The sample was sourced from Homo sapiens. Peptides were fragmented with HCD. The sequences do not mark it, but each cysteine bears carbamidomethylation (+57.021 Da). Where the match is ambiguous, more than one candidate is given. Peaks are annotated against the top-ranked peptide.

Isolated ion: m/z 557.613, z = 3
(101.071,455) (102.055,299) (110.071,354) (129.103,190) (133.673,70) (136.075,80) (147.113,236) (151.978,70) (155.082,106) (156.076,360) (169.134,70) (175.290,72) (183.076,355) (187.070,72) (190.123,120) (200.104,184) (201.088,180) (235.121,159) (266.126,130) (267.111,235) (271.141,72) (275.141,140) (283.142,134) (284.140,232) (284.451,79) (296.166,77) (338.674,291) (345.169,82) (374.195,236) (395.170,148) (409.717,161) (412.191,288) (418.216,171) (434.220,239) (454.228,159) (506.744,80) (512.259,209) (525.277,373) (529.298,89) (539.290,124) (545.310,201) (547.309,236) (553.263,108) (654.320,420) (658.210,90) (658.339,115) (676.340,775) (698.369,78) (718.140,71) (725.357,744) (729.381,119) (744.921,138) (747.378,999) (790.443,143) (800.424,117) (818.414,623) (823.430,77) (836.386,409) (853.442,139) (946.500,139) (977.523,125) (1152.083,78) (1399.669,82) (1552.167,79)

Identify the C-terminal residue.
Histidine, symbol H.

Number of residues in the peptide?
It contains 15 residues.

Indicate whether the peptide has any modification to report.
No modifications to list.

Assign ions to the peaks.
y1: 156.076
y2: 284.140
y3: 412.191
y4: 525.277
y5: 654.320
y6: 725.357
b2: 235.121
b4: 434.220
b6: 676.340
b6++: 338.674
b7: 747.378
b7++: 374.195
b8: 818.414
b8++: 409.717
y2-H2O: 266.126
y2-NH3: 267.111
y3-NH3: 395.170
y7-NH3: 836.386
b3-H2O: 345.169
b6-H2O: 658.339
internal-EA-H2O: 183.076
internal-QA: 200.104
internal-EA: 201.088
internal-AAQ: 271.141
Imm-Q: 101.071
Imm-E: 102.055
Imm-H: 110.071

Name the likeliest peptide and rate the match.
HPQALEAAQAELQQH
Estimated probability: 99%

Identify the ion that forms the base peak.
Assignment for m/z 747.378: b7, i.e. the first 7 residues (HPQALEA), charge 1+.

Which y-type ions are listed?
y1, y2, y3, y4, y5 and y6.